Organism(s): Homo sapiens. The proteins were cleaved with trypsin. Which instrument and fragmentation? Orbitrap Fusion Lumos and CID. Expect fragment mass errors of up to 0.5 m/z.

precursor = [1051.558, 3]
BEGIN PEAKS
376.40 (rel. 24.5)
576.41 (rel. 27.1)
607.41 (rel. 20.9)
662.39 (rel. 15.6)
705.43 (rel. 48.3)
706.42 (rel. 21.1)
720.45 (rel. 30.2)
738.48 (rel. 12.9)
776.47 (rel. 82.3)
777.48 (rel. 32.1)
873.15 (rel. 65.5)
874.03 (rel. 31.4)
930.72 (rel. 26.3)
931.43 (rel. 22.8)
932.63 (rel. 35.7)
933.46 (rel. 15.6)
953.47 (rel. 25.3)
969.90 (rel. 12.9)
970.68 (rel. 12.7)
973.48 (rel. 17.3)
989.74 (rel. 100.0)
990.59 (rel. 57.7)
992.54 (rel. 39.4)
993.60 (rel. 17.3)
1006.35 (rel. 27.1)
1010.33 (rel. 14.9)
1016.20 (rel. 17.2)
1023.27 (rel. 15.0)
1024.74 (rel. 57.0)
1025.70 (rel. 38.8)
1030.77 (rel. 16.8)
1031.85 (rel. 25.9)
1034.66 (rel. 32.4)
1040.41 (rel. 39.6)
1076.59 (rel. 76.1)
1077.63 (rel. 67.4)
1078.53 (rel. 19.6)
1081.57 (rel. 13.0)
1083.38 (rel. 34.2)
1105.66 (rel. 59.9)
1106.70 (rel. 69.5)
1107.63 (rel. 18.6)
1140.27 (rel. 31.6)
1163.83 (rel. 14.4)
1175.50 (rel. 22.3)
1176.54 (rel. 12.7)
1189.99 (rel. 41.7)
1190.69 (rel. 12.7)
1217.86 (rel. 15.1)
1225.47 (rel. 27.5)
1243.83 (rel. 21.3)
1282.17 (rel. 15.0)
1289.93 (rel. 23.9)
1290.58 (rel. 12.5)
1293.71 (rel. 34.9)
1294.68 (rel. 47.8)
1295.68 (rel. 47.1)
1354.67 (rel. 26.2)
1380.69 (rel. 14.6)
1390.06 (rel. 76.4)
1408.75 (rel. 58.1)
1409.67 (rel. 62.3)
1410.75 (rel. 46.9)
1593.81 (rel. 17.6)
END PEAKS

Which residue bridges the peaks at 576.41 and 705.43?
Observed 129.02, residue mass 129.04, matched to glutamate (E).

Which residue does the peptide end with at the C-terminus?
Residue: lysine (K).

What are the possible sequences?
1. [TMT6plex]-TIYISGQIGMDPSSGQLVSGGVAEEAK[TMT6plex], firm

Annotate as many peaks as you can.
376.40: y1; 576.41: y3; 607.41: b3; 705.43: y4; 706.42: y4 13C; 720.45: b4; 776.47: y5; 777.48: y5 13C; 873.15: y16(2+); 930.72: y17(2+); 932.63: y7; 933.46: y7 13C; 989.74: b17(2+); 992.54: b7; 993.60: b7 13C; 1024.74: y19(2+); 1076.59: y9; 1105.66: b8; 1293.71: b10; 1408.75: b11; 1409.67: b11 13C

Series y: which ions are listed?
y1, y3, y4, y5, y7, y9, y16, y17 and y19.

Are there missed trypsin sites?
No.

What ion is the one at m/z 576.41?
The peak at m/z 576.41 is y3: the last 3 residues (EAK), charge 1+.